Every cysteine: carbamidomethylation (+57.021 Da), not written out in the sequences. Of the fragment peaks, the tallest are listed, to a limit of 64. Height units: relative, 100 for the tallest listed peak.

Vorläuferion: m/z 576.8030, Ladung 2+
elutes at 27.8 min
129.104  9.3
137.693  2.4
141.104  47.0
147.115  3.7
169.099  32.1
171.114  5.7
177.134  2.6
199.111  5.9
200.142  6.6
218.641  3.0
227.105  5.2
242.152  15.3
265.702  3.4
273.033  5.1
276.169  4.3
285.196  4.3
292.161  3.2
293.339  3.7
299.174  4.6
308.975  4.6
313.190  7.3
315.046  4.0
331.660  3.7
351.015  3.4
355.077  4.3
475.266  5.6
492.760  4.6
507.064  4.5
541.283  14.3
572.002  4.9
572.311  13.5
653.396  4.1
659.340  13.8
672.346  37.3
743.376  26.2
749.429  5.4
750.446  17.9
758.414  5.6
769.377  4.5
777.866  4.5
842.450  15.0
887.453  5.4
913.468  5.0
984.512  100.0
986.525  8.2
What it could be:
1. APPEVSPEQAK [very strong]
Modified residues: none; Explained intensity: 54%; Protein match: Uncharacterized protein FLJ45252 (Q6ZSR9); Location: 88-98; Order not shown by the fragments: P7-A10
Fragment annotation: [(129.10, "y1-H2O"), (141.10, "a2"), (147.12, "y1"), (169.10, "b2"), (199.11, "PE-CO internal"), (200.14, "y2-H2O"), (227.11, "PE internal"), (492.76, "y9++"), (541.28, "y10++"), (572.31, "y5"), (659.34, "y6"), (758.41, "y7"), (887.45, "y8"), (984.51, "y9")]

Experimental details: Biological source: Homo sapiens. The method of fragmentation was HCD.